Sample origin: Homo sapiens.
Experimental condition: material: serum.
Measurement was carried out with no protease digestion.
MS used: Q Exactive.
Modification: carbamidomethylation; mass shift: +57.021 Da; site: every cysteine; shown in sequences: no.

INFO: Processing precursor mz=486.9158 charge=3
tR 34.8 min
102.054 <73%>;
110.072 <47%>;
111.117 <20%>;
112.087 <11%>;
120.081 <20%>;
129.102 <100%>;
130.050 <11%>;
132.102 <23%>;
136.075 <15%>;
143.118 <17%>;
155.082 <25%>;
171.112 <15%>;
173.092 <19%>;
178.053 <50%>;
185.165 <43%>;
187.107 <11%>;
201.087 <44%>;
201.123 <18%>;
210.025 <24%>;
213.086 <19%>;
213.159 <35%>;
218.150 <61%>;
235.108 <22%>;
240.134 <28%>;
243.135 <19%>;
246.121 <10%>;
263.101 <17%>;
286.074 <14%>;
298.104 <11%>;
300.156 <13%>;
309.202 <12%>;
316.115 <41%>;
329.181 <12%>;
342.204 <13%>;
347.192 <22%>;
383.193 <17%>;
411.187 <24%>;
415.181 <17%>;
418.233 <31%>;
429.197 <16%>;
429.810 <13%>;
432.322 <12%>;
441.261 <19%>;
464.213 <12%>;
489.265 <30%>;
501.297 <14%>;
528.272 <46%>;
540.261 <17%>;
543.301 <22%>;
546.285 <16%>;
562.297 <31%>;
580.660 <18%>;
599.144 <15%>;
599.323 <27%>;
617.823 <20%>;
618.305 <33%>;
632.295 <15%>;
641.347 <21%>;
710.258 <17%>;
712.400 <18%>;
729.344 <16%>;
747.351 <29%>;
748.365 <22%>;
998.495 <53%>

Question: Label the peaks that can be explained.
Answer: 218.150 is y2; 347.192 is y3; 418.233 is y4; 489.265 is y5; 618.305 is y6; 747.351 is y7; 213.159 is b2; 342.204 is b3; 528.272 is b5; 641.347 is b6; 712.400 is b7; 201.123 is y2-17; 329.181 is y3-18; 729.344 is y7-18; 185.165 is a2; 298.104 is EGE-18 internal; 300.156 is GEI internal; 316.115 is EGE internal; 415.181 is VEGE internal; 429.197 is EGEI internal; 102.054 is Imm-E

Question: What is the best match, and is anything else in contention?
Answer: LVEGEIAEEAAEKA
Confidence in the match: 0.99